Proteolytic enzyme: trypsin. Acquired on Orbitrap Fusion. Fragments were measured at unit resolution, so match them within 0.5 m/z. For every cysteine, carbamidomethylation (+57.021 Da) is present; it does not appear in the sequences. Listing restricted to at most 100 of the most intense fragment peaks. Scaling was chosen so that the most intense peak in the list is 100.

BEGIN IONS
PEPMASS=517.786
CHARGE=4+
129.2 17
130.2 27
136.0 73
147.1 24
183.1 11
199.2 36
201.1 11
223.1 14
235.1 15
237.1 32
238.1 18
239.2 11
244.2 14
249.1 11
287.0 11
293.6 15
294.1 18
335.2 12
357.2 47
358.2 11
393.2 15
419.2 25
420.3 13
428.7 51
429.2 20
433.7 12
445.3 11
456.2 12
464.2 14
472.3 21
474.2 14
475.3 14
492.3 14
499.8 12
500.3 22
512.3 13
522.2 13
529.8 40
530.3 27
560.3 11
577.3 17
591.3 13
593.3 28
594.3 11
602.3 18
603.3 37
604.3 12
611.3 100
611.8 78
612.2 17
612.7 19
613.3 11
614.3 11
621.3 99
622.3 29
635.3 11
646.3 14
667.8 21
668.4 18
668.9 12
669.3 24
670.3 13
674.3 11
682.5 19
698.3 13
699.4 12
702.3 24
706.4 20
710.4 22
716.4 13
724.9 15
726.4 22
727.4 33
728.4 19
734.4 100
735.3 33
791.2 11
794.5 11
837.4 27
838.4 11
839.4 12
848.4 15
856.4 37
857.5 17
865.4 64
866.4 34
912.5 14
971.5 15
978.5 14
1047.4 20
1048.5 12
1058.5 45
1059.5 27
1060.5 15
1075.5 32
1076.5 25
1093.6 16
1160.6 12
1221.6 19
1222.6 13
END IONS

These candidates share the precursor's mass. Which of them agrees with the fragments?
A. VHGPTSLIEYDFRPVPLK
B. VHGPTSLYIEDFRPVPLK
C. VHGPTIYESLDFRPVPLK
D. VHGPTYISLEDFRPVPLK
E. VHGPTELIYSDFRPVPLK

Choose E, VHGPTELIYSDFRPVPLK.

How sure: secure, 99%
What each peak is: 136.0 is imm Y, 147.1 is y1, 237.1 is b2, 294.1 is b3, 357.2 is y3, 358.2 is y3 isotope, 428.7 is y7++, 456.2 is y4, 464.2 is a5, 474.2 is b5-H2O, 492.3 is b5, 529.8 is y9++, 593.3 is a6, 611.3 is y10++, 621.3 is b6, 622.3 is b6 isotope, 667.8 is y11++, 716.4 is b7-H2O, 724.9 is y12++, 734.4 is b7, 735.3 is b7 isotope, 856.4 is y7 or b15++, 971.5 is y8, 1058.5 is y9, 1059.5 is y9 isotope, 1221.6 is y10, 1222.6 is y10 isotope